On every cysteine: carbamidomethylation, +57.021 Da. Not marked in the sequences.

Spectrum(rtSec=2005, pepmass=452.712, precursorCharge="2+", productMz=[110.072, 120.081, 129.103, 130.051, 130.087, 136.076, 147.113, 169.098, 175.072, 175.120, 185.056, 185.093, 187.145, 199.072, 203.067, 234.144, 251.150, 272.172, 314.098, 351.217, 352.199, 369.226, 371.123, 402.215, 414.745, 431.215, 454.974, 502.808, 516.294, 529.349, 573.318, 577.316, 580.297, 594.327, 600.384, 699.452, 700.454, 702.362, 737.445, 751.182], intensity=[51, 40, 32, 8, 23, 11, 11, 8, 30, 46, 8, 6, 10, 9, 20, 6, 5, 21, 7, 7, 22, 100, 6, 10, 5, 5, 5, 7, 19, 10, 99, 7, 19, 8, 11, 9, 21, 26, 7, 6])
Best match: DSEGFPPR
ID confidence: almost certain
Other contenders: none close
Modifications: none
Chemical formula: C39H57N11O14
Calculated monoisotopic mass: 903.4086 Da
Intensity explained: 59%
Cleavages seen: 6 of 7
Source protein: Amphoterin-induced protein 3 (AMIGO3, Q86WK7)
Position in protein: 22-29
Organism: Homo sapiens
Order taken from the database: D1-S2
Identified fragments: 175.120 = y1 | 272.172 = y2 | 369.226 = y3 | 516.294 = y4 | 573.318 = y5 | 702.362 = y6 | 203.067 = b2 | 351.217 = y3-H2O | 352.199 = y3-NH3 | 185.056 = b2-H2O | 314.098 = b3-H2O | 371.123 = b4-H2O | 175.072 = a2 | 120.081 = F immonium

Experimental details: Sample source (organism): Homo sapiens. The technique used to fragment the peptides was HCD.